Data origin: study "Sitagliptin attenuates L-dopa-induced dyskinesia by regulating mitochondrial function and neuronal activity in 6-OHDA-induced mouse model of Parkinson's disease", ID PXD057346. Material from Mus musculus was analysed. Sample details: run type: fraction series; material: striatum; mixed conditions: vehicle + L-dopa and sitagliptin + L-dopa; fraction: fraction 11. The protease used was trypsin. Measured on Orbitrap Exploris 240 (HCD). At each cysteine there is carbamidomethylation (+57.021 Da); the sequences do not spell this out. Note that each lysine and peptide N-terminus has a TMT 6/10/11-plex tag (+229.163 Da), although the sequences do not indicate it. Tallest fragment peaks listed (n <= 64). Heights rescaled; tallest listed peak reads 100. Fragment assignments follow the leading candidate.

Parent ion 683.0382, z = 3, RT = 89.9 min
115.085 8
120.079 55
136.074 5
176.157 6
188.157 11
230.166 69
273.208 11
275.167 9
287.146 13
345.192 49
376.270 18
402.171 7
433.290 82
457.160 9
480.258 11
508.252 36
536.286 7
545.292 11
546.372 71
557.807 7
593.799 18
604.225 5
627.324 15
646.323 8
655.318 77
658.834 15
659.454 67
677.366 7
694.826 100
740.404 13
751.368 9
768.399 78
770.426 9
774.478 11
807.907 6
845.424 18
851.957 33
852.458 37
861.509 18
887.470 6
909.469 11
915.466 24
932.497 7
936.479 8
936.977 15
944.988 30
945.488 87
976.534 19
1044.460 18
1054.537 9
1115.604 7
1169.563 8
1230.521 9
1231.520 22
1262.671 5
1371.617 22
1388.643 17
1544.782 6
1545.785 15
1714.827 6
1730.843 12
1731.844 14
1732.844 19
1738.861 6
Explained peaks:
| m/z | ion |
|---|---|
| 694.826 | b9++ |
| 433.290 | y2 |
| 768.399 | b4 |
| 655.318 | b3 |
| 546.372 | y3 |
| 230.166 | tag ion |
| 659.454 | y4 |
| 120.079 | imm. F |
| 345.192 | b1 |
| 852.458 | y12++ isotope |
| 508.252 | b2 |
| 851.957 | y12++ |
| 915.466 | b5 |
| 1371.617 | b9-NH3 |
| 976.534 | y7 |
| 376.270 | y1 |
| 861.509 | y6 |
| 593.799 | b7++ |
| 1388.643 | b9 |
| 627.324 | a3 |
| 740.404 | a4 |
| 774.478 | y5 |
| 480.258 | a2 |
| 751.368 | b10++ |
| 770.426 | y11++ |
| 1054.537 | b6-NH3 |
| 1169.563 | b7-NH3 |
| 677.366 | precursor-NH3+++ |
| 1115.604 | y8-NH3 |
| 536.286 | b6++ |
| 887.470 | a5 |
| 807.907 | b11++ |
| 1262.671 | y9-NH3 |
| 136.074 | imm. Y |
Match: DYFLFRDSDILGK
Probability correct: 0.99
Modified residues: only the fixed ones
Precursor mass error: -12.9 ppm
Bonds covered: 12 of 12
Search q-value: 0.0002
Neutral mass: 2046.093 Da
Order not shown by the fragments: none